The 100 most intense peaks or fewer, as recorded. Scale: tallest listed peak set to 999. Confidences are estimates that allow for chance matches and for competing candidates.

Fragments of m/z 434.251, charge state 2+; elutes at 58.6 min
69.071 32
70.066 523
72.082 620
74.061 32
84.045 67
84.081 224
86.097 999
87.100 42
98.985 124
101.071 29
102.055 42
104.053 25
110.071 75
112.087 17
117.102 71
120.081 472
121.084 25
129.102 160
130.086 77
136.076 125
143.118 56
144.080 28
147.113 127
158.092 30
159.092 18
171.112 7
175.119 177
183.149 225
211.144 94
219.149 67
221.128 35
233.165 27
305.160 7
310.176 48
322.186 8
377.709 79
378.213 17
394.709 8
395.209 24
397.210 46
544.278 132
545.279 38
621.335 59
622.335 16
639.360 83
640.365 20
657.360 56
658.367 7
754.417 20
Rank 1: IPIFSYK
ID confidence: confident, 99%
Formula: C44H66N8O10
Calculated mass: 866.4902 Da
Explained intensity: 66%
Bond coverage: 6 of 6
Precursor neutral mass: 866.487 Da
Fragment matches:
| m/z | ion |
|---|---|
| 70.066 | immonium P |
| 84.081 | immonium K-NH3 |
| 86.097 | immonium L/I |
| 87.100 | immonium L/I iso1 |
| 120.081 | immonium F |
| 121.084 | immonium F iso1 |
| 129.102 | y1-H2O |
| 130.086 | y1-NH3 |
| 136.076 | immonium Y |
| 147.113 | y1 |
| 183.149 | a2 |
| 211.144 | b2 |
| 310.176 | y2 |
| 377.709 | y6++ |
| 378.213 | y6++ iso1 |
| 397.210 | y3 |
| 544.278 | y4 |
| 545.279 | y4 iso1 |
| 657.360 | y5 |
| 658.367 | y5 iso1 |
| 754.417 | y6 |

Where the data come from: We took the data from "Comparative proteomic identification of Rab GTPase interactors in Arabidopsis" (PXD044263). Species sampled: Arabidopsis thaliana. Sample conditions: strain: Col-0; material: roots; treatment: naphthyl acetic acid; dose: 5 µM; time: 3 days after treatment (17 days growth); medium: 0.3x Murashige and Skoog, 1% sucrose, liquid; extract: anti-GFP co-immunoprecipitation of crosslinked microsomes. Enzyme: trypsin. Run on Q Exactive.